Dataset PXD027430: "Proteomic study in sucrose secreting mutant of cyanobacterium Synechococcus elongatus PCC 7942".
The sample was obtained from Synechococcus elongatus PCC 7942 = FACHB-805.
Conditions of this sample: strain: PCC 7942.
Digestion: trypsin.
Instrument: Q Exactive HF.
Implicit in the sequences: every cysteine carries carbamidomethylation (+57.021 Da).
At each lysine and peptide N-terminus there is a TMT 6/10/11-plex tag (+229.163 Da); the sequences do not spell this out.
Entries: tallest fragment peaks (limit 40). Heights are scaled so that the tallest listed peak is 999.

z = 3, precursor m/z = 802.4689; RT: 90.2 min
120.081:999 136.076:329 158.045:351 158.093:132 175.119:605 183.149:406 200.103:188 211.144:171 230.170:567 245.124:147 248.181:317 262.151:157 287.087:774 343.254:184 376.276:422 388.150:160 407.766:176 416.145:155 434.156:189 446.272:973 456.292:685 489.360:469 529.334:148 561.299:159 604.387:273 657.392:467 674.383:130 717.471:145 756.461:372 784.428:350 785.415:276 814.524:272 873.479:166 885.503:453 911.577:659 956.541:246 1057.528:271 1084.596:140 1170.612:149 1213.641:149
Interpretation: LWQVEAQEAPIPPLDLK
ID confidence: 99%
Modifications: only the fixed ones; Calculated mass: 2404.3772 Da; Mass error: +3.2 ppm; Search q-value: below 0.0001; Measured neutral mass: 2404.385 Da; Residues whose order the peaks leave open: A9-I11
What each peak is:
ion	m/z
whole tag	230.170
b1	343.254
y1	376.276
y5^2	407.766
y6^2	456.292
y2	489.360
b2	529.334
y3	604.387
b3	657.392
y4	717.471
b4	756.461
y5	814.524
b5	885.503
y6	911.577
b6	956.541
b7	1084.596
b8	1213.641